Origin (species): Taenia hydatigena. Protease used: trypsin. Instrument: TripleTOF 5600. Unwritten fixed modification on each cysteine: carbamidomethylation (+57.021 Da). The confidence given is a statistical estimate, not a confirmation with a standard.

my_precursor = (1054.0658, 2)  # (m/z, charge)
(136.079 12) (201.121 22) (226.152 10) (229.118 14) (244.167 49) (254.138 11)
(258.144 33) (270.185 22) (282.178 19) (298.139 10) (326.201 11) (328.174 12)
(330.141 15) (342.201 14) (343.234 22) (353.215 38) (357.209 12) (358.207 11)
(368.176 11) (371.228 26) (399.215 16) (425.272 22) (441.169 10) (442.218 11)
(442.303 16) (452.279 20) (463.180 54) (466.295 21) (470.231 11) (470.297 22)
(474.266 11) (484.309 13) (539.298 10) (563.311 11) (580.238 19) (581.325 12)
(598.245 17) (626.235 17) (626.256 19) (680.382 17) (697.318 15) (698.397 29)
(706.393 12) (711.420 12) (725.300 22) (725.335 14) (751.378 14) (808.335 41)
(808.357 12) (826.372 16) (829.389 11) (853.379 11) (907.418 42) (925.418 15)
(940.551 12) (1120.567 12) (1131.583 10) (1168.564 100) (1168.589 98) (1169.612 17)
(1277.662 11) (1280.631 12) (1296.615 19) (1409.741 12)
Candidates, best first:
  VTVGLIDLQPSYDYVTVPK (0.90)
Precursor error: -3.7 ppm; Share of listed intensity explained: 36%; Bond coverage: 7 of 18; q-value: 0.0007; Precursor neutral mass: 2106.117 Da; Order not shown by the fragments: V1-T2, V3-G4, I6-D7, L8-Q9, P10-T16, P18-K19
Peak labels: 244.167: y2 | 343.234: y3 | 1168.589: y10 | 1409.741: y12 | 201.121: b2 | 357.209: b4 | 470.297: b5 | 698.397: b7 | 226.152: y2-H2O | 326.201: y3-NH3 | 282.178: b3-H2O | 452.279: b5-H2O | 442.303: a5 | 258.144: int(TVG) | 342.201: int(LID) | 371.228: int(TVGL) | 463.180: int(PSYD)